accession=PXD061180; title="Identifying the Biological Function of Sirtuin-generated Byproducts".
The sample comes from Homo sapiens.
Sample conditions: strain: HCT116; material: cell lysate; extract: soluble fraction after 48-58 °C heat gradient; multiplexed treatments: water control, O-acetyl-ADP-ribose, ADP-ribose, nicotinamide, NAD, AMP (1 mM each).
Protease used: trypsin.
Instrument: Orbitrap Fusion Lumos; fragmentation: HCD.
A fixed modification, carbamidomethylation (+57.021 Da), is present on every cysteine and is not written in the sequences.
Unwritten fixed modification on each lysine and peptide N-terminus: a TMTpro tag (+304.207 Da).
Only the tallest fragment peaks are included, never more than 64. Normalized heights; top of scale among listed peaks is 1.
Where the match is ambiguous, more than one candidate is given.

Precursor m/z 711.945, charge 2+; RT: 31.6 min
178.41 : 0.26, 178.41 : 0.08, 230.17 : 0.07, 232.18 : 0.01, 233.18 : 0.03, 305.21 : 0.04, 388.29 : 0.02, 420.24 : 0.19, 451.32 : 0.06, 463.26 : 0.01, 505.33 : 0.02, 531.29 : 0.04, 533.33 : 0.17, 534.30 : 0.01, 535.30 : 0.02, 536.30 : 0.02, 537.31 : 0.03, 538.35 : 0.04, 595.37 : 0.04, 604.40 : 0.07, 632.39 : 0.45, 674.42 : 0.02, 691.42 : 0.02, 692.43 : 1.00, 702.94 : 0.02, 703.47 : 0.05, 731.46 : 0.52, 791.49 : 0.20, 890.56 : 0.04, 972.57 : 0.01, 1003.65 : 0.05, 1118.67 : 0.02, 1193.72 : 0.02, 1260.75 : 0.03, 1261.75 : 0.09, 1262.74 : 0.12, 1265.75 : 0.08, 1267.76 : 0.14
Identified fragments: y(1) 451.32 | y(2) 538.35 | y(3) 595.37 | y(4) 692.43 | y(5) 791.49 | y(6) 890.56 | y(7) 1003.65 | b(1) 420.24 | b(2) 533.33 | b(3) 632.39 | b(4) 731.46 | b(7) 972.57 | y(4)-H2O 674.42 | a(2) 505.33 | a(3) 604.40 | a(4) 703.47 | precursor-H2O²⁺ 702.94 | tag ion 305.21
First choice: DLVVPGSK 99%
Mods: only the fixed ones
Chemical formula: C52[13C]14H113N11[15N]4O18
Calculated monoisotopic mass: 1421.8739 Da
Share of listed intensity explained: 73%
Bonds covered: 7 of 7
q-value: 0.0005
Residues whose order the peaks leave open: none